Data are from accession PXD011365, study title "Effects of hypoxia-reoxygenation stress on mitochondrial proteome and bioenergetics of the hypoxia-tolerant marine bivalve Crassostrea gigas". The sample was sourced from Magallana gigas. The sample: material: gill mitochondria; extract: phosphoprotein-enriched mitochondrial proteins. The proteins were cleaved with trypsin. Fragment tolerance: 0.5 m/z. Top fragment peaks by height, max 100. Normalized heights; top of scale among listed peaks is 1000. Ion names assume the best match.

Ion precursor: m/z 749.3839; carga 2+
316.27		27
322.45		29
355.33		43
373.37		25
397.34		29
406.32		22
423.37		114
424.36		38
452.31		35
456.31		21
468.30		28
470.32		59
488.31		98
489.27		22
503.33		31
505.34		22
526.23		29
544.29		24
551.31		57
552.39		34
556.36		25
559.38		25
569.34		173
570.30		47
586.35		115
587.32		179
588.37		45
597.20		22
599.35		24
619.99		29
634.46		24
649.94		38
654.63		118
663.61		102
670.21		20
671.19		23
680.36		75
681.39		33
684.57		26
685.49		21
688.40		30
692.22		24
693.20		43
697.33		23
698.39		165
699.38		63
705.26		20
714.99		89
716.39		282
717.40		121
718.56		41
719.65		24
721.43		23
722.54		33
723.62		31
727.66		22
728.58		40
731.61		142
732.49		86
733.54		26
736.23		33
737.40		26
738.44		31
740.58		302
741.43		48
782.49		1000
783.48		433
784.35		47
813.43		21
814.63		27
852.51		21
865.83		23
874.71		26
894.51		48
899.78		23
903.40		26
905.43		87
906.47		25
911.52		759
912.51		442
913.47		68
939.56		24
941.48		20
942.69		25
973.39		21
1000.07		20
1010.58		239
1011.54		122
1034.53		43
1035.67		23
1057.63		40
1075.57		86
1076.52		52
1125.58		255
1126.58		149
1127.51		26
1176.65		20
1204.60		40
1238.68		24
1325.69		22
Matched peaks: y6 (782.49), y7 (911.52), y6 isotope (783.48), precursor-H2O 2+ (740.58), b7 (716.39), y9 (1125.58), y8 (1010.58), b6 (587.32), b6-H2O or y4-NH3 (569.34), b7-H2O (698.39), y9 isotope (1126.58), y8 isotope (1011.54), b7 isotope (717.40), y4 (586.35), y3 (423.37), y11 2+ (663.61), b5 (488.31), b10 (1075.57), b7-H2O isotope (699.38), b5-H2O (470.32), b10 isotope (1076.52), b6 isotope (588.37), b4-H2O (355.33), b10-H2O (1057.63), y3 isotope (424.36), a7 (688.40), b4 (373.37), a6 (559.38), y10 (1238.68), b5 isotope (489.27), y11 (1325.69), b8 (813.43), b11 (1176.65)
Leading candidate: ATSLDVEPVYTFR
Assignment confidence: 0.99
Calculated mass: 1496.7511 Da; Mass error: +1.4 ppm; Matched intensity: 65%; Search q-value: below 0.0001; Precursor neutral mass: 1496.753 Da